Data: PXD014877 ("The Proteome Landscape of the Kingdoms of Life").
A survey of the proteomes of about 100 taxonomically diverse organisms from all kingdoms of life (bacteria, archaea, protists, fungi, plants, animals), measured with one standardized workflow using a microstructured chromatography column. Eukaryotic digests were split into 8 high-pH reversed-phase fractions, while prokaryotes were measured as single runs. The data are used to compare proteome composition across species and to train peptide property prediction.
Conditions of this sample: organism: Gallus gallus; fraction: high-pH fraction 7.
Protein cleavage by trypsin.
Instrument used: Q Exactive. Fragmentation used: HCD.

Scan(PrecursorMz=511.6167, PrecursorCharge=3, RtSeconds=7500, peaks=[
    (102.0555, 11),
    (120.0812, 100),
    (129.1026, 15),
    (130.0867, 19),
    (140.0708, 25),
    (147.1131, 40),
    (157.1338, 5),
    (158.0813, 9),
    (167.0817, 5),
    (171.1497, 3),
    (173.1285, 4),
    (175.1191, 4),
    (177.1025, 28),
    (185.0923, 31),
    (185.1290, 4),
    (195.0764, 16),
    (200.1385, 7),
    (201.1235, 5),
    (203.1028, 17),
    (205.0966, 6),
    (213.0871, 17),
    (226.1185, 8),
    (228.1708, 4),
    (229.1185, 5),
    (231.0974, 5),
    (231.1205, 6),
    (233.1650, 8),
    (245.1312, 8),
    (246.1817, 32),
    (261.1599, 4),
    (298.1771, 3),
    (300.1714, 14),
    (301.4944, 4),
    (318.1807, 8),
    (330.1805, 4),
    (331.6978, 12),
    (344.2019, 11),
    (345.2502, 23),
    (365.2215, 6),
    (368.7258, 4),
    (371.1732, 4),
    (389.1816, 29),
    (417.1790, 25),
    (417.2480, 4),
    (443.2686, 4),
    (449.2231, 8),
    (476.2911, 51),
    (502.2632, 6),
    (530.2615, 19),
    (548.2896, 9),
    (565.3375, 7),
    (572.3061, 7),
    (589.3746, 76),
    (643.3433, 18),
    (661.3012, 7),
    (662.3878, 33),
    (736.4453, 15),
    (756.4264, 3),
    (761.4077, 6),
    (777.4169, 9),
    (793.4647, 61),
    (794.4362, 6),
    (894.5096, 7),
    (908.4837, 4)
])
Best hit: GK[Carbamidomethyl]SLEALDPSLFAK - about even, 60%; [Carbamidomethyl]-GKSLEALDPSLFAK - less likely, 15%
Peaks accounted for under the best match: 102.0555 -> immonium E | 120.0812 -> immonium F | 129.1026 -> y1-H2O+ | 130.0867 -> y1-NH3+ | 147.1131 -> y1+ | 200.1385 -> y2-H2O+ | 201.1235 -> y2-NH3+ | 226.1185 -> b2-NH3+ | 298.1771 -> int PSL | 330.1805 -> b3+ | 331.6978 -> y6++ | 365.2215 -> y3+ | 443.2686 -> b4+ | 565.3375 -> y5+ | 572.3061 -> b5+ | 643.3433 -> b6+ | 662.3878 -> y6+ | 756.4264 -> b7+ | 777.4169 -> y7+